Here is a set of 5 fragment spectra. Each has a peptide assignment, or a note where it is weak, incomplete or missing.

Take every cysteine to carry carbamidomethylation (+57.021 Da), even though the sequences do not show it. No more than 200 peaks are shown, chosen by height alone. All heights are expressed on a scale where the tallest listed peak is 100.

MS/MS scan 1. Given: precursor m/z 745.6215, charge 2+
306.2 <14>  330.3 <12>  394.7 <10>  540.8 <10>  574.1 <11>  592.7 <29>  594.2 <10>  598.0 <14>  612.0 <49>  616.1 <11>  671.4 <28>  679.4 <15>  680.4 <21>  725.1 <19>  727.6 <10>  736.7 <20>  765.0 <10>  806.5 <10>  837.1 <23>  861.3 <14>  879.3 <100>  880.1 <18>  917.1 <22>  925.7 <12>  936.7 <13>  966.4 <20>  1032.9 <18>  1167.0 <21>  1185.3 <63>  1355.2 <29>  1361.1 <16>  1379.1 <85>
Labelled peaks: -
Sequence: no reliable match

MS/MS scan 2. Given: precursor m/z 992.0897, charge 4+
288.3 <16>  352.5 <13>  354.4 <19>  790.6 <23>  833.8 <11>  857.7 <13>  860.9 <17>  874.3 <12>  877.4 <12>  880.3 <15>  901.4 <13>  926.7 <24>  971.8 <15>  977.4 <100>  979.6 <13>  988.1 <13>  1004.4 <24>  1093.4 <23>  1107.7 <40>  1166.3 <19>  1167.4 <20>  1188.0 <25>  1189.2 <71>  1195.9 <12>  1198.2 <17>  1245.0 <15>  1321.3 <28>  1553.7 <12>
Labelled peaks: -
Sequence: not identified

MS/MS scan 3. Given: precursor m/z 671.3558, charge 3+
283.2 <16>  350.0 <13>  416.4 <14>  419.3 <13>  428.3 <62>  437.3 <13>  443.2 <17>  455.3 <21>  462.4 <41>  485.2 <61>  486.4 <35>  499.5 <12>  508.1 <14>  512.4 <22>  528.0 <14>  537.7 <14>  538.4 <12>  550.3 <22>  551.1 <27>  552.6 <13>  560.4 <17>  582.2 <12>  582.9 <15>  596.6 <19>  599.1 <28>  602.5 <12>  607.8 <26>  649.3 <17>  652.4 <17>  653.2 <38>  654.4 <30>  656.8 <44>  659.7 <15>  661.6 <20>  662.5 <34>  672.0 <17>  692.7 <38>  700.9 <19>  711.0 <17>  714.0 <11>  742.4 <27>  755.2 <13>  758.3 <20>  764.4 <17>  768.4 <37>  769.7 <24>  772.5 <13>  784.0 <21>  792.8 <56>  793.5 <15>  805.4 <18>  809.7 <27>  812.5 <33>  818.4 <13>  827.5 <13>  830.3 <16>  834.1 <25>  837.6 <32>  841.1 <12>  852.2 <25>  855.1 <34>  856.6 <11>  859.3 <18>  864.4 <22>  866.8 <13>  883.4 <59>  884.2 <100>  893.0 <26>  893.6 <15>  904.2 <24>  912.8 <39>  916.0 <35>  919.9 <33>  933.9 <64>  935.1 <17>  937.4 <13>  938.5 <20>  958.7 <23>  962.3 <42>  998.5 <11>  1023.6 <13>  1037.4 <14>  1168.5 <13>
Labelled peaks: -
Sequence: no confident match

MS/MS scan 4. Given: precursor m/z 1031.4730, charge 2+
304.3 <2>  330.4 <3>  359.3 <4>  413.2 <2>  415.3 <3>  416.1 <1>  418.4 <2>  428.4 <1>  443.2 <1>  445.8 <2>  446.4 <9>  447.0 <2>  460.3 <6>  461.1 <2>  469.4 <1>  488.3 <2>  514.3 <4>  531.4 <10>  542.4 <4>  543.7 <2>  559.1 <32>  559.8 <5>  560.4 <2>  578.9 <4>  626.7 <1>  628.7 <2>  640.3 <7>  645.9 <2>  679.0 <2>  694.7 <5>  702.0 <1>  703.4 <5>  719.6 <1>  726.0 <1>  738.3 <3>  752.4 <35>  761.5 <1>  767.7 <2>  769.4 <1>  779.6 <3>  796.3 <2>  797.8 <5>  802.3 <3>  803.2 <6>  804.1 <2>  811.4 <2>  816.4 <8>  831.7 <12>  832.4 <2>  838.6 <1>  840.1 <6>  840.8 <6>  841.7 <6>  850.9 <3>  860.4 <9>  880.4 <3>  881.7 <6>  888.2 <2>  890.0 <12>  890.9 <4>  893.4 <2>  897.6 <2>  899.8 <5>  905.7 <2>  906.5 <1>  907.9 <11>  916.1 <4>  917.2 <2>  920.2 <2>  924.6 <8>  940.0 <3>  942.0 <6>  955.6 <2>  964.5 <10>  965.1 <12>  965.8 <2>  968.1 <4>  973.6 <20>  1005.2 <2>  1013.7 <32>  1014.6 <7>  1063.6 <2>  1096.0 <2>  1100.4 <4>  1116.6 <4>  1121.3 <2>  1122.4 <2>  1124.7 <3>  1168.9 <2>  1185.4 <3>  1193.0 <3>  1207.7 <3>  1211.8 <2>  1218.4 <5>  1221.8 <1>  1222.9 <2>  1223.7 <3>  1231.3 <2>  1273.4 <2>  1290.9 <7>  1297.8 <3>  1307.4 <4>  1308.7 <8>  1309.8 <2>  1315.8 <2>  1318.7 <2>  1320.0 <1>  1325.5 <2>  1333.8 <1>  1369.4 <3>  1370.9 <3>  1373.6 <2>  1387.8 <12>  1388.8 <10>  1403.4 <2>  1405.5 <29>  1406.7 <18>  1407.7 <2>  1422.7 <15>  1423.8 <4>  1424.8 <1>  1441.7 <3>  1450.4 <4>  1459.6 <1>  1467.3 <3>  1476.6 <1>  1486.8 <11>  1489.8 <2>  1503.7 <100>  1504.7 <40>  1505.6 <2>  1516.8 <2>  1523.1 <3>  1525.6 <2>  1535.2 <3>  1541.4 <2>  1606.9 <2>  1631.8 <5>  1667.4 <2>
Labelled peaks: -
Sequence: no reliable match

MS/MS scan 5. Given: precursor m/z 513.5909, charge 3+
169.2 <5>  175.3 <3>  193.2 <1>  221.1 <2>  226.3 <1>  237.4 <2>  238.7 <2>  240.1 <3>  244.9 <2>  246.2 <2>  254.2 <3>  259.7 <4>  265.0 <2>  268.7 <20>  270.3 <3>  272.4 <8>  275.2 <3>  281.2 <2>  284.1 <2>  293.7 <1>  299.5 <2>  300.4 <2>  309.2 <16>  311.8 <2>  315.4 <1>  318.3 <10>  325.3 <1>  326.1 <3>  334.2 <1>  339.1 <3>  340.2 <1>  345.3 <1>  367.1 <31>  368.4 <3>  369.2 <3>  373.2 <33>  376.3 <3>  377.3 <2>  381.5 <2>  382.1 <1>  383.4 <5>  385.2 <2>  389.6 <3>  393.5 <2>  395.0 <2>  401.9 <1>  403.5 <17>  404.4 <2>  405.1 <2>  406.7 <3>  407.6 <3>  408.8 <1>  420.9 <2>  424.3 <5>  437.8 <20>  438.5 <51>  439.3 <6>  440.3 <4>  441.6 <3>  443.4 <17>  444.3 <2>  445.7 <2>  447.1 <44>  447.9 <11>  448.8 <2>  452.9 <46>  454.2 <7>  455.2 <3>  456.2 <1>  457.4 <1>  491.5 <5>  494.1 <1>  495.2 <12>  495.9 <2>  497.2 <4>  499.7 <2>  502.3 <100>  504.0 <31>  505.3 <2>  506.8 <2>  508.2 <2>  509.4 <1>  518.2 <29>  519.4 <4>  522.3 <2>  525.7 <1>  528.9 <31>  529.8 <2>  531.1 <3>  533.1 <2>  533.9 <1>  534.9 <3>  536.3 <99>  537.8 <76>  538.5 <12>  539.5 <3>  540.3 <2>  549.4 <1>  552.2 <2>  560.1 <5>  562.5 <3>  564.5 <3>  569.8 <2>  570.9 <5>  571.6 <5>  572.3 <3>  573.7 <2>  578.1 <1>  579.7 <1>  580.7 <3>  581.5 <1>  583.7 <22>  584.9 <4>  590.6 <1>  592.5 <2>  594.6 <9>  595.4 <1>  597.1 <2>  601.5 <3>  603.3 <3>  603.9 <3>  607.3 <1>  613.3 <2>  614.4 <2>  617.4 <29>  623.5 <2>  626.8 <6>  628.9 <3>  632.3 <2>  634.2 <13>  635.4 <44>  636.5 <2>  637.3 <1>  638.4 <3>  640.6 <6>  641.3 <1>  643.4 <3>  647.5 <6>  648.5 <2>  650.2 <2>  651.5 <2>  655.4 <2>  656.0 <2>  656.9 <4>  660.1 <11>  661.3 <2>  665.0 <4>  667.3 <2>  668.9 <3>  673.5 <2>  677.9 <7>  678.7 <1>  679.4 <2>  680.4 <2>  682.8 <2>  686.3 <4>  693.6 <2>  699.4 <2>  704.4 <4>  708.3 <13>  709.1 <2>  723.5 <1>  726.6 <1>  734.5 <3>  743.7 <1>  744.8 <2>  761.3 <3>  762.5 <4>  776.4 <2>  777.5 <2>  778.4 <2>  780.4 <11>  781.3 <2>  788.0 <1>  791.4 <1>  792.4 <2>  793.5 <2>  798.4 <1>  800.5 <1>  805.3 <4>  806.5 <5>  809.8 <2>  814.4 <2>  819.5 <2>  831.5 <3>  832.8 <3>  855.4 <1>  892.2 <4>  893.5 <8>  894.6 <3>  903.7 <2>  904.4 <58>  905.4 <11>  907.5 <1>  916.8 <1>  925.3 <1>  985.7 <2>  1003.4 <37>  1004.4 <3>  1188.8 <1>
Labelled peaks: -
Sequence: no confident match

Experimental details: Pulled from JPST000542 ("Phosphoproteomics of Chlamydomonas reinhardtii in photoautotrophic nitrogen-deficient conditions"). The proteins were cleaved with trypsin. The data come from LTQ Orbitrap. Expect fragment mass errors of up to 0.5 m/z.